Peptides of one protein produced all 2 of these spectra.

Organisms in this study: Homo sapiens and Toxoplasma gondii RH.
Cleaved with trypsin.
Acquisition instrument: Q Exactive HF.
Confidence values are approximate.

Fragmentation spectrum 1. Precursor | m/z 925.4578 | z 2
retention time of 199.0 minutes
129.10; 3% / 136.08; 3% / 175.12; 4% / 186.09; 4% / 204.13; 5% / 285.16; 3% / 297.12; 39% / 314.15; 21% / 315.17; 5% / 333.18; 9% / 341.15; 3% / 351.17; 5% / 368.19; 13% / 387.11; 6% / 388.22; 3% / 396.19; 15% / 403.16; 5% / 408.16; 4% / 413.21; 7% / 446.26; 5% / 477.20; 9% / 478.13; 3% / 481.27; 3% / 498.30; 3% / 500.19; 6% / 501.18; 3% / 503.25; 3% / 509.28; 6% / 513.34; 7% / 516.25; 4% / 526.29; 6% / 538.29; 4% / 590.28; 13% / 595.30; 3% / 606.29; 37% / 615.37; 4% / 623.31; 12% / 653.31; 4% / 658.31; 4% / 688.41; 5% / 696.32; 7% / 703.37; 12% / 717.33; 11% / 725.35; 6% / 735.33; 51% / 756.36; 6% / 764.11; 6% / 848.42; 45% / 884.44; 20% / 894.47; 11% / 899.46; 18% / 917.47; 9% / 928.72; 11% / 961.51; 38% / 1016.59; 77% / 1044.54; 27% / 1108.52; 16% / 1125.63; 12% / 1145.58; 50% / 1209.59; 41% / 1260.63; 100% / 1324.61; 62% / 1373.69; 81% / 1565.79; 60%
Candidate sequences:
1. QGQVLDTM(+15.99)LLEC(+57.02)IEGK - 0.99
Fragment matches: 129.10 is y1-H2O, 186.09 is b2, 204.13 is y2, 285.16 is int GQV, 297.12 is b3-NH3, 314.15 is b3, 315.17 is y3-H2O, 333.18 is y3, 396.19 is b4-NH3, 403.16 is int LEC(+57.02), 413.21 is b4, 446.26 is y4, 477.20 is int LDTM(+15.99), 509.28 is b5-NH3, 516.25 is int LLEC(+57.02), 526.29 is b5, 606.29 is y5, 623.31 is b6-H2O, 717.33 is y6-H2O, 725.35 is b7-NH3, 735.33 is y6, 848.42 is y7, 961.51 is y8, 1044.54 is y9-CH4SO, 1108.52 is y9, 1145.58 is y10-CH4SO, 1209.59 is y10, 1324.61 is y11

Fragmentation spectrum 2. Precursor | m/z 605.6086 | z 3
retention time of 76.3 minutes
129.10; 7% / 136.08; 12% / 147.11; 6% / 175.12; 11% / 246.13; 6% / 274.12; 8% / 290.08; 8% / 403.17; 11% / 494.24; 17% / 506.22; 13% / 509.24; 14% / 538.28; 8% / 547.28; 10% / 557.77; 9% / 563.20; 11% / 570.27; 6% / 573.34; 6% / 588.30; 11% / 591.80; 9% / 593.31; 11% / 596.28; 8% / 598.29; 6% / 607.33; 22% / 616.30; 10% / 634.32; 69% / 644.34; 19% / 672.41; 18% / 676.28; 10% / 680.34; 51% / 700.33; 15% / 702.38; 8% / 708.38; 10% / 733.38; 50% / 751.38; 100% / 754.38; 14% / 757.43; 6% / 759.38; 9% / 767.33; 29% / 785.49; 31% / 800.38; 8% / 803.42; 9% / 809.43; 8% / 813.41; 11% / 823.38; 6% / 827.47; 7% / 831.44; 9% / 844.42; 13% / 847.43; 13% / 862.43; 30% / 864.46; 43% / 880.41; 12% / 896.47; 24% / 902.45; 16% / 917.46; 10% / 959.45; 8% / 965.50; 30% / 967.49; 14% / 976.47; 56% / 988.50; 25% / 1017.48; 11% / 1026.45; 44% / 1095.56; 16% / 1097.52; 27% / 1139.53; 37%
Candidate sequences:
1. C(+57.02)ELC(+57.02)LYNEVSEDRK - 0.99
Fragment matches: 129.10 is y1-H2O, 136.08 is imm. Y, 147.11 is y1, 290.08 is b2, 403.17 is b3, 547.28 is y4, 563.20 is b4, 570.27 is y9^2, 616.30 is y5-H2O, 634.32 is y5, 676.28 is b5, 733.38 is y6, 844.42 is y7-H2O, 862.43 is y7, 959.45 is y8-NH3, 976.47 is y8, 1139.53 is y9

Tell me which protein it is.
Putative transmembrane protein (BN1205_098700, B9PIN1, Toxoplasma gondii).

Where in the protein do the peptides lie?
CELCLYNEVSEDRK (105-118), QGQVLDTMLLECIEGK (122-137).

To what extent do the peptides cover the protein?
Coverage by residue: 30 of 201 (15%).